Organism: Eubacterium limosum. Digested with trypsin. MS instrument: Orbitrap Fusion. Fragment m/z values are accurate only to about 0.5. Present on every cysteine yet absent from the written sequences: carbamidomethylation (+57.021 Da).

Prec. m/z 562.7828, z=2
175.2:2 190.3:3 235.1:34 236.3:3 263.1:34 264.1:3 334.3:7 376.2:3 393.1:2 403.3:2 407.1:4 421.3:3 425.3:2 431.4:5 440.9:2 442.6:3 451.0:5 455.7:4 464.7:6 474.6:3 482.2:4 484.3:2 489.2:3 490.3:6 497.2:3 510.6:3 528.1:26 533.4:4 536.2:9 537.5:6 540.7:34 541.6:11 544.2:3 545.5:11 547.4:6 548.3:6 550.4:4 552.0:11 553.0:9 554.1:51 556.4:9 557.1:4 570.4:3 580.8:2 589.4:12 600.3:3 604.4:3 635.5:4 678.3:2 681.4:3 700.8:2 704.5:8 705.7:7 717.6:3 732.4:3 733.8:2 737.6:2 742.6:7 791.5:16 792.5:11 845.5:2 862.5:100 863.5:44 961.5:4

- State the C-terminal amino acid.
  That is arginine (R).

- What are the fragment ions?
  175.2 y1 | 235.1 a2 | 263.1 b2 | 334.3 b3 | 403.3 b4-H2O | 421.3 b4 | 490.3 y4 | 536.2 b5 | 554.1 p-H2O++ | 589.4 y5 | 635.5 b6 | 704.5 y6 | 732.4 b7-H2O | 791.5 y7 | 792.5 y7 13C | 845.5 y8-NH3 | 862.5 y8 | 863.5 y8 13C

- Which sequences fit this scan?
  * YVASDVDSIR - 99%

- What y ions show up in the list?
  y1, y4, y5, y6, y7 and y8.

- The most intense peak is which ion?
  m/z 862.5 is assigned as y8, that is, the last 8 residues (ASDVDSIR), charge 1+.